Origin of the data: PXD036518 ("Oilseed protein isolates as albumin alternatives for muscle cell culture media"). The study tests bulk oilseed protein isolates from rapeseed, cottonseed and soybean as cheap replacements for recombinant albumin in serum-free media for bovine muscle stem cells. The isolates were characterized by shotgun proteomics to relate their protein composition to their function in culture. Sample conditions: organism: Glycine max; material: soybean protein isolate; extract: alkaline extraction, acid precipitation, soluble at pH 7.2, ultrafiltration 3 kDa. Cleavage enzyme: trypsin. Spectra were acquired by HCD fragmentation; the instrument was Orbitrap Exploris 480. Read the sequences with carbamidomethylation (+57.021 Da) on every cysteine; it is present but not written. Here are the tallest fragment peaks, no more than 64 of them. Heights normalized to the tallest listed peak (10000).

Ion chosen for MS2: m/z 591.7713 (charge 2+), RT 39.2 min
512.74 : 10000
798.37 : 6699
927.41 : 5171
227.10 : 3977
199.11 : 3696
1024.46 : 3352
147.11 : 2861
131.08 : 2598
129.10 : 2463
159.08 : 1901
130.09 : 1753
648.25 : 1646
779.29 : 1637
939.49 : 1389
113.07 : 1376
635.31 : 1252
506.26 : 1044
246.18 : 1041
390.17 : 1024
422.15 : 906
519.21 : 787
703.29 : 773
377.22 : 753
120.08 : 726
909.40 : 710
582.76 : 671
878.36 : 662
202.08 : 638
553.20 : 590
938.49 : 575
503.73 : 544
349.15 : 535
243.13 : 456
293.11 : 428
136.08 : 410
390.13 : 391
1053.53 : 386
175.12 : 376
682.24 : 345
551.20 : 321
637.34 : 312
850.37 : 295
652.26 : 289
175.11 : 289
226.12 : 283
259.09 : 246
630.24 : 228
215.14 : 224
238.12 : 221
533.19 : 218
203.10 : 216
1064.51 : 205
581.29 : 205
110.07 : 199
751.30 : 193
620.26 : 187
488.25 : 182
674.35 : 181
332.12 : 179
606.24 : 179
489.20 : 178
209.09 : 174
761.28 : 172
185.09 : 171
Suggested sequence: GTPEYEEMVK
Probability: 99%
Modified residues: none
Formula: C51H79N11O19S
Theoretical neutral mass: 1181.5274 Da
Explained intensity: 83%
Backbone bonds with an ion: 8 of 9
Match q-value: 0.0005
Annotated peaks: 129.10 y1-H2O, 130.09 y1-NH3, 131.08 a2, 136.08 Imm-Y, 147.11 y1, 159.08 b2, 199.11 int TP, 209.09 int PE-H2O, 227.10 int PE, 238.12 b3-H2O, 246.18 y2, 259.09 int EE, 293.11 int EY, 377.22 y3, 390.13 int EEM, 390.17 int PEY, 422.15 int EYE, 488.25 y4-H2O, 489.20 int EEMV, 503.73 y8-H2O²⁺, 506.26 y4, 512.74 y8²⁺, 519.21 int PEYE, 551.20 int EYEE, 553.20 int YEEM, 582.76 precursor-H2O²⁺, 635.31 y5, 648.25 int PEYEE, 779.29 int PEYEEM, 798.37 y6, 909.40 y7-H2O, 927.41 y7, 1024.46 y8